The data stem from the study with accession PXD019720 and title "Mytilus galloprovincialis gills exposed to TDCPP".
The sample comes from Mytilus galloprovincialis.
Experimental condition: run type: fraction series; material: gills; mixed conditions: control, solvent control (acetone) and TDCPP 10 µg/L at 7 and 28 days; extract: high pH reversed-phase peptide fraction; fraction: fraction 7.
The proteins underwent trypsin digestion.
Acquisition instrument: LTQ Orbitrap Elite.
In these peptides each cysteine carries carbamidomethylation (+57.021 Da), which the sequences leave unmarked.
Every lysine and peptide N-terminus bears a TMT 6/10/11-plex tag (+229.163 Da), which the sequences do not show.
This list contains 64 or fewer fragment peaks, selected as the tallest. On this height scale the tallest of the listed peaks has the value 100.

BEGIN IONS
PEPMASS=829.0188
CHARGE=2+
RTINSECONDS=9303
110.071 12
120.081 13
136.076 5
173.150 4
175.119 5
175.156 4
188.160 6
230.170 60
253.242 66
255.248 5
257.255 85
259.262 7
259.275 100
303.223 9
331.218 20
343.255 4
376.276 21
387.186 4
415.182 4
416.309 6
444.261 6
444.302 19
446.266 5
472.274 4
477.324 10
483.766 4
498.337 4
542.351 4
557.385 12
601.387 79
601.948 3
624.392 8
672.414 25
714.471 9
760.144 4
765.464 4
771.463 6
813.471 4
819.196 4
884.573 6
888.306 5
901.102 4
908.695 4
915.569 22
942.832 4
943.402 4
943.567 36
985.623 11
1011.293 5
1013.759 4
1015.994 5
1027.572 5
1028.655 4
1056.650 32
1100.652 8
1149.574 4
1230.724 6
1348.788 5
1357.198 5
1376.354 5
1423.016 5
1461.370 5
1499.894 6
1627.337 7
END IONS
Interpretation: TLIDTGLLPQK, 99%
Chemical formula: C70[13C]8H135N15[15N]2O21 | Calculated mass: 1656.0228 Da | Backbone bonds with an ion: 8 of 10 | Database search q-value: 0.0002 | Taxon: Mytilus galloprovincialis | Observed mass: 1656.023 Da | Order not shown by the fragments: G6-L7, P9-Q10
Explained peaks: 230.170 [cleaved tag]; 303.223 [a1]; 331.218 [b1]; 376.276 [y1]; 387.186 [int(IDTG)]; 416.309 [a2]; 444.302 [b2]; 557.385 [b3]; 601.387 [y3]; 672.414 [b4]; 714.471 [y4]; 884.573 [y6]; 915.569 [a7]; 943.567 [b7]; 985.623 [y7]; 1028.655 [a8]; 1056.650 [b8]; 1100.652 [y8]